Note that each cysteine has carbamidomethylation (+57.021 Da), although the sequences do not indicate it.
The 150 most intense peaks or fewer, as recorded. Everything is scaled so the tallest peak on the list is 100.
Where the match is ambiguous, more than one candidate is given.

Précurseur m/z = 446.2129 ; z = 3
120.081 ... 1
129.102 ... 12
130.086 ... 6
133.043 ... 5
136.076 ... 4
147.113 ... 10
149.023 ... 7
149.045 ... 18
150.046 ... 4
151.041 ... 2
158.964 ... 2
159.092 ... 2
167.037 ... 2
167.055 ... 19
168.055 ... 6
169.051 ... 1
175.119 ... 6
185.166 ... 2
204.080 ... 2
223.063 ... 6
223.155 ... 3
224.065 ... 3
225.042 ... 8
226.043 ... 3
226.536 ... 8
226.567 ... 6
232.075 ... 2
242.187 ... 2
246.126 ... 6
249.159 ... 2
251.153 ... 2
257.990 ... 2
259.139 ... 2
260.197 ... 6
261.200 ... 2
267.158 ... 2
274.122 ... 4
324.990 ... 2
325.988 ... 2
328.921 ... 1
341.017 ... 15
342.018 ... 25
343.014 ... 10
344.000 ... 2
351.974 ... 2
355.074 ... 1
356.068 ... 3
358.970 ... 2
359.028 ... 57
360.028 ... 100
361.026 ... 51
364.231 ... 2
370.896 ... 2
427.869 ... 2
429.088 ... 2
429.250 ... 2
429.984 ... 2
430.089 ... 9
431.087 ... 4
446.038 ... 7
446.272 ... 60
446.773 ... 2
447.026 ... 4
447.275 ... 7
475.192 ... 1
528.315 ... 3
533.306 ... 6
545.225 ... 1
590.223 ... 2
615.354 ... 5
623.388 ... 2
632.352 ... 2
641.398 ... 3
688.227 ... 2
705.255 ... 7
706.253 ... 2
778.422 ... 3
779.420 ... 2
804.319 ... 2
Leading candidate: CAKDDDVCILK
Match confidence: fairly confident
Runners-up: n/a
Molecular formula: C54H93N15O20S2 | Calculated monoisotopic mass: 1335.6163 Da | Error: +0.4 ppm | Backbone bonds with an ion: 7 of 10 | Precursor neutral mass: 1335.617 Da | Residues the ladder does not order: C1-A2, K3-D4, C8-I9
Peak labels: 147.113 = y_1 +K, 260.197 = y_2 +L, 533.306 = y_4 +CI, 267.158 = y_4++, 232.075 = b_2 +CA, 475.192 = b_4 +KD, 590.223 = b_5 +D, 705.255 = b_6 +D, 804.319 = b_7 +V, 129.102 = y_1-H2O, 130.086 = y_1-NH3, 242.187 = y_2-H2O, 615.354 = y_5-NH3, 688.227 = b_6-NH3, 133.043 = a_1, 204.080 = a_2, 261.200 = y_2 isotope, 706.253 = b_6 isotope
Further peaks fit a co-eluting peptide: HLLPNGLK, 2+, precursor 446.27. Ions: 364.231 = b_3, 528.315 = y_5, 632.352 = b_6, 641.398 = y_6

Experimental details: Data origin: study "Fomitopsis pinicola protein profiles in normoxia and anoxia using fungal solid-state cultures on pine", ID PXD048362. This sample is of Fomitopsis pinicola origin. Proteolysis was carried out with trypsin. Acquisition was done on Orbitrap Exploris 480.